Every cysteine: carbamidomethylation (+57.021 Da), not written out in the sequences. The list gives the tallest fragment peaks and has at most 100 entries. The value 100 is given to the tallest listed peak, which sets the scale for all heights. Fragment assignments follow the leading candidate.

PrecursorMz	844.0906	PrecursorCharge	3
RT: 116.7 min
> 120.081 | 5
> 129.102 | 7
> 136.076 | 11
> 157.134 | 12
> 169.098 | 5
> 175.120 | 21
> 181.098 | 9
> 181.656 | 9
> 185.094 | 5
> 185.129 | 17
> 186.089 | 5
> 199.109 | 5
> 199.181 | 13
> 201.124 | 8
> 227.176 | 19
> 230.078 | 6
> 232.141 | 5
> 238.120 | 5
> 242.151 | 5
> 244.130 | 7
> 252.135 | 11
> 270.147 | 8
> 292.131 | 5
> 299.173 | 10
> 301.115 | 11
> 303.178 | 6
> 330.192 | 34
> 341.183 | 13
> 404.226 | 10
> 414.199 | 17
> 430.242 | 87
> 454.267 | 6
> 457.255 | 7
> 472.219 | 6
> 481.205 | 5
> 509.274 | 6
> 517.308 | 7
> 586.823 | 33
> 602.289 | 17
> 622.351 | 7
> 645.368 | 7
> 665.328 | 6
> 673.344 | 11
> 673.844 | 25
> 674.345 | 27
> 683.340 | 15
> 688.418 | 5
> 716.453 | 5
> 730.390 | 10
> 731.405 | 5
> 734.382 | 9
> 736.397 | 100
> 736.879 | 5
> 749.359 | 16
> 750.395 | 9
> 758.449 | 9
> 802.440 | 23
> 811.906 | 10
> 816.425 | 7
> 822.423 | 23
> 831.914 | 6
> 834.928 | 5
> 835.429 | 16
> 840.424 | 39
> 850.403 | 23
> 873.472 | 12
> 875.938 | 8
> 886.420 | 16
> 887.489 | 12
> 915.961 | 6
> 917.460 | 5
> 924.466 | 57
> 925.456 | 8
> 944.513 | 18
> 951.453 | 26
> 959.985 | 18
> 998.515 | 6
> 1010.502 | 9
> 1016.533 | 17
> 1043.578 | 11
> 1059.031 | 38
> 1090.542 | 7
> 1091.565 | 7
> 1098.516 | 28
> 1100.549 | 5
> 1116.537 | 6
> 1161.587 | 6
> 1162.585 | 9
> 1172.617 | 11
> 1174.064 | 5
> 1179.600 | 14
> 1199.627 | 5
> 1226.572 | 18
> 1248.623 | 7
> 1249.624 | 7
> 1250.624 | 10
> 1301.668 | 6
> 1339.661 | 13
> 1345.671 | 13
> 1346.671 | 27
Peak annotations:
y1 175.12
y2 232.14
y4 430.24
y6 602.29
y7 749.36
y8 850.40
y9 951.45
y10 1098.52
y11 1226.57
y12 1339.66
y13^2 734.38
y15^2 840.42
y16^2 875.94
y17^2 924.47
y18^2 959.99
y19^2 1010.50
y20^2 1059.03
y21^2 1116.54
b2 185.13
b3 299.17
b4 414.20
b7 683.34
y17-NH3^2 915.96
b7-H2O 665.33
b16-H2O^2 831.91
b21-H2O^2 1090.54
a2 157.13
int. PTA-H2O 252.14
int. PTA 270.15
int. AND 301.12
int. PDK 341.18
int. PDKL 454.27
int. PAPDK 509.27
int. PAPDKL 622.35
imm. F 120.08
Sequences that fit:
1) LANDPTAPAPDKLQFTTFGDPTGR (confidence 99%)
Calculated mass: 2529.2500 Da | Precursor error: +0.0 ppm | Cleavages seen: 19 of 23 | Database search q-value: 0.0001 | Protein match: Diacyltrehalose acyltransferase Chp2 (chp2, O50440) | Location: 154-177 | Observed mass: 2529.250 Da
Apparently also in the isolation window: APSMEEVAAAAVAVTDR [z=2] - b2 169.10, y7 731.41, y8 802.44, y9 873.47, y10 944.51, y11 1043.58, y13 1301.67

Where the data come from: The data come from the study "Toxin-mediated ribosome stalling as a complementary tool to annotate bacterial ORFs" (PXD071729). The sample was obtained from Mycobacterium tuberculosis H37Rv. Cleaved with trypsin. Spectra from Orbitrap Eclipse.